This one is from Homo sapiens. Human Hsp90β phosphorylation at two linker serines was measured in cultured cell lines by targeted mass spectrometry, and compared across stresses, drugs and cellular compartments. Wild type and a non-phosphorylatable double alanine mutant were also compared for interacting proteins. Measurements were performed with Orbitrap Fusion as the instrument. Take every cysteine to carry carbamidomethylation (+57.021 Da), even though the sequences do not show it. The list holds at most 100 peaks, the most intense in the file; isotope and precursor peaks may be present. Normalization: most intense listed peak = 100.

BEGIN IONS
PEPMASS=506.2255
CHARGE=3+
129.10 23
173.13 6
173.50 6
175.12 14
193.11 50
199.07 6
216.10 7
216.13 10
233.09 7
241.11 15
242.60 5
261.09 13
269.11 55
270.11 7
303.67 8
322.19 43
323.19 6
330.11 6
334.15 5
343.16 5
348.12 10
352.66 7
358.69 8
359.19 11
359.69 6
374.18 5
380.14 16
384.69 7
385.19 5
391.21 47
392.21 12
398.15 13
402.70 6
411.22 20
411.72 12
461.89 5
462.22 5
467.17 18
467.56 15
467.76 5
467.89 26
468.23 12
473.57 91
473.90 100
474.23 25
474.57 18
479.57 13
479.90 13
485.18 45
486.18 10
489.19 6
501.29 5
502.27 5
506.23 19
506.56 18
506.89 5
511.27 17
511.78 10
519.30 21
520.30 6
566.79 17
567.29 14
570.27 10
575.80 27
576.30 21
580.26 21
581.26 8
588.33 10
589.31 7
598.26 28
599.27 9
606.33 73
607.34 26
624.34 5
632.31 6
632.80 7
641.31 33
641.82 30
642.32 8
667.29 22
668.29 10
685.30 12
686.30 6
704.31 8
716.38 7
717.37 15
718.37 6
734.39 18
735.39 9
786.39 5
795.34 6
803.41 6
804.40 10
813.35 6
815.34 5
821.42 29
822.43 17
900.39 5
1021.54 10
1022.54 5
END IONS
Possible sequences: {"HMESLSQSKS[Phospho]FR": "99%"}
PTMs: phosphorylation on S10
Formula: C60H98N19O23PS
Precursor error: +0.4 ppm
From protein: Enhancer of mRNA-decapping protein 3 (EDC3, Q96F86)
Species: Homo sapiens
Measured neutral mass: 1515.655 Da
Order taken from the database: H1-M2
Peak assignments: 175.12 -> y1; 216.10 -> int(SQ); 216.13 -> int(SK); 233.09 -> int(ME-CO); 241.11 -> a2; 261.09 -> int(ME); 269.11 -> b2; 270.11 -> b2 13C; 303.67 -> y5-H3PO4²⁺; 322.19 -> y2; 323.19 -> y2 13C; 330.11 -> int(MES-H2O); 334.15 -> b6-H2O²⁺; 343.16 -> b6²⁺; 348.12 -> int(MES); 352.66 -> y5²⁺; 380.14 -> b3-H2O; 391.21 -> y3-H3PO4; 392.21 -> y3-H3PO4 13C; 398.15 -> b3; 411.22 -> y7-H3PO4²⁺; 411.72 -> y7-H3PO4²⁺ 13C; 467.17 -> b4-H2O; 467.76 -> y8-H3PO4²⁺; 473.57 -> parent-H3PO4³⁺; 473.90 -> parent-H3PO4³⁺ 13C; 474.23 -> parent-H3PO4³⁺ 13C2; 474.57 -> parent-H3PO4³⁺ 13C3; 485.18 -> b4; 486.18 -> b4 13C; 489.19 -> y3; 506.23 -> parent³⁺; 506.56 -> parent³⁺ 13C; 506.89 -> parent³⁺ 13C2; 511.27 -> y9-H3PO4²⁺; 511.78 -> y9-H3PO4²⁺ 13C; 519.30 -> y4-H3PO4; 520.30 -> y4-H3PO4 13C; 570.27 -> a5; 575.80 -> y10-H3PO4²⁺; 576.30 -> y10-H3PO4²⁺ 13C; 580.26 -> b5-H2O; 581.26 -> b5-H2O 13C; 598.26 -> b5; 599.27 -> y4-H2O; 606.33 -> y5-H3PO4; 607.34 -> y5-H3PO4 13C; 641.31 -> y11-H3PO4²⁺; 641.82 -> y11-H3PO4²⁺ 13C; 642.32 -> y11-H3PO4²⁺ 13C2; 667.29 -> b6-H2O; 668.29 -> b6-H2O 13C; 685.30 -> b6; 686.30 -> b6 13C; 704.31 -> y5; 734.39 -> y6-H3PO4; 735.39 -> y6-H3PO4 13C; 795.34 -> b7-H2O; 813.35 -> b7; 815.34 -> y6-NH3; 821.42 -> y7-H3PO4; 822.43 -> y7-H3PO4 13C; 900.39 -> b8; 1021.54 -> y9-H3PO4; 1022.54 -> y9-H3PO4 13C